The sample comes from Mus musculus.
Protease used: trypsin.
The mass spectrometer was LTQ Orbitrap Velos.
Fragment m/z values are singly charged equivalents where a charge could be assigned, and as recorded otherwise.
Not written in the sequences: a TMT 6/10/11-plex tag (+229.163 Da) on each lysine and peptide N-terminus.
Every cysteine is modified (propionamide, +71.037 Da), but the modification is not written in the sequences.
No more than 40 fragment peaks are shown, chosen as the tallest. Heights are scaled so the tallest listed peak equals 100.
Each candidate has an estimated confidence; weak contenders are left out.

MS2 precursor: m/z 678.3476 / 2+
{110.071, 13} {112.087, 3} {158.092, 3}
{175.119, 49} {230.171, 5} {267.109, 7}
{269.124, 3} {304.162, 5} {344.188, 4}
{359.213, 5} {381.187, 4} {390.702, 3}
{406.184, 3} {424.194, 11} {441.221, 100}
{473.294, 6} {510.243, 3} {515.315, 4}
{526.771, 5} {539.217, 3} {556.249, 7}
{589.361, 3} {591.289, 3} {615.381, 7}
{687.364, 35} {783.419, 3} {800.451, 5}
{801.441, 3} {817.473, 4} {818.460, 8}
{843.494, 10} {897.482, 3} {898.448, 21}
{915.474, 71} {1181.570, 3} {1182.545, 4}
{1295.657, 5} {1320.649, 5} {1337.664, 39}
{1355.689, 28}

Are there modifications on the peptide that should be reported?
Yes. Modification entry: deamidation on N6.

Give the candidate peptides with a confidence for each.
ERGDIN[+0.9840]HER (confidence 99%)

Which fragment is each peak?
imm(H) = 110.07, imm(R-NH3) = 112.09, y1-NH3 = 158.09, y1 = 175.12, whole tag = 230.17, internal HE = 267.11, y2 = 304.16, b4 2+ = 344.19, b1 = 359.21, y3-NH3 = 424.19, y3 = 441.22, b2 = 515.32, b7 2+ = 526.77, y4-NH3 = 539.22, y4 = 556.25, b8 2+ = 591.29, b4 = 687.36, b5-NH3 = 783.42, b5 = 800.45, b6-NH3 = 898.45, b6 = 915.47, b8 = 1181.57, prec = 1355.69

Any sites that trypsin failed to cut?
Missed cleavages: 1; C-terminal to R2.

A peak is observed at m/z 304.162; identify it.
m/z 304.162 is due to y2, that is, the last 2 residues (ER), charge 1+.